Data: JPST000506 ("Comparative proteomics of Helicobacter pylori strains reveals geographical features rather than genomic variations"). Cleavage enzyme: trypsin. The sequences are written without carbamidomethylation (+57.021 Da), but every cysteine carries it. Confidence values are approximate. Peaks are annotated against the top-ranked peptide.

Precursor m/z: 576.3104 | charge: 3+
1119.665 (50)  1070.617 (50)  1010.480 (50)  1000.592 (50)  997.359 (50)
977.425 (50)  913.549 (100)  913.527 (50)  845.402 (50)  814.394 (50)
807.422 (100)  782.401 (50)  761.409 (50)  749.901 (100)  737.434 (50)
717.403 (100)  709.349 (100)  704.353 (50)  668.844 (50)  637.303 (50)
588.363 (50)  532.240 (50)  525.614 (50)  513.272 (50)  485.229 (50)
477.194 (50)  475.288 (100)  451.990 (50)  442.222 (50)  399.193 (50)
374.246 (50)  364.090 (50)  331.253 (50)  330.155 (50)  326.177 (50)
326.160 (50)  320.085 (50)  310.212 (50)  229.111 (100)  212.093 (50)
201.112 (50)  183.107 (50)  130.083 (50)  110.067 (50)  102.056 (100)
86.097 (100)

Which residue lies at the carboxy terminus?
Residue: lysine (K).

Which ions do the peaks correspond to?
374.246 is y3 +INK, 475.288 is y4 +T, 588.363 is y5 +I, 717.403 is y6 +E, 913.527 is y8 +PV, 749.901 is y13++, 807.422 is y14++ +D, 1010.480 is b9, 782.401 is b14-NH3++, 86.097 is imm(L/I), 102.056 is imm(E)

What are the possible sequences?
1. LDTIM[Oxidation]HSPVEITINK [very strong, 99%]

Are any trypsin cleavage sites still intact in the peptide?
The peptide contains none.

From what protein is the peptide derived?
Hydantoinase B/oxoprolinase family protein (HG562_03450, A0AAE7TSL7, Helicobacter pylori), residues 299 to 313; the same sequence is also encoded elsewhere (other genes: 32).

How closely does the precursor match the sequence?
+7.1 ppm, based on a calculated m/z of 576.3063.